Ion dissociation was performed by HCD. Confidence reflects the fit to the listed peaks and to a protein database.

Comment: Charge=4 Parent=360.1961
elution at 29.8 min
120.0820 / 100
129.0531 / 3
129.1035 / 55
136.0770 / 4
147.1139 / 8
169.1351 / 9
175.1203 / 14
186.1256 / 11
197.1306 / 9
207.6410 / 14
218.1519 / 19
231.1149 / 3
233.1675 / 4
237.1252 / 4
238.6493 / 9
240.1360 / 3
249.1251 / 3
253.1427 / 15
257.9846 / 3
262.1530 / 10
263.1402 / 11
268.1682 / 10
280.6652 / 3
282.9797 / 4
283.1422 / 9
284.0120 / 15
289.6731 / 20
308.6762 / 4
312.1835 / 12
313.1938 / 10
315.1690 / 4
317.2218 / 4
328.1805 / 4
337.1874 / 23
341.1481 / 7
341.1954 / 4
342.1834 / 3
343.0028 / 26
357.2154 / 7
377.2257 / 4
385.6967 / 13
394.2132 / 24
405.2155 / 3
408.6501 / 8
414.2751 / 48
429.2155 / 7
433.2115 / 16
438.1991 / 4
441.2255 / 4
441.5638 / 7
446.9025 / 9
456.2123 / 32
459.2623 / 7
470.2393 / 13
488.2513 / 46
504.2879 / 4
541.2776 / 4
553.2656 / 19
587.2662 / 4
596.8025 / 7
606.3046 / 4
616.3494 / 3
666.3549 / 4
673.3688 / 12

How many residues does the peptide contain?
Residues: 12.

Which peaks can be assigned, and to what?
175.1203 [y1 +R], 262.1530 [y2 +S], 488.2513 [y4 +EP], 616.3494 [y5 +K], 308.6762 [y5++], 673.3688 [y6 +G], 337.1874 [y6++], 394.2132 [y7++ +N], 263.1402 [y7+++], 541.2776 [y9++ +FF], 446.9025 [y11+++ +KE], 357.2154 [b3 +VKE], 504.2879 [b4 +F], 341.1954 [y3-H2O], 342.1834 [y3-NH3], 470.2393 [y4-H2O], 328.1805 [y6-H2O++], 385.6967 [y7-NH3++], 596.8025 [y10-H2O++], 315.1690 [internal GKE], 405.2155 [internal KEF], 429.2155 [internal NGKE], 120.0820 [F immonium]

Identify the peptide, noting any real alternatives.
VKEFFNGKEPSR
Assignment confidence: very high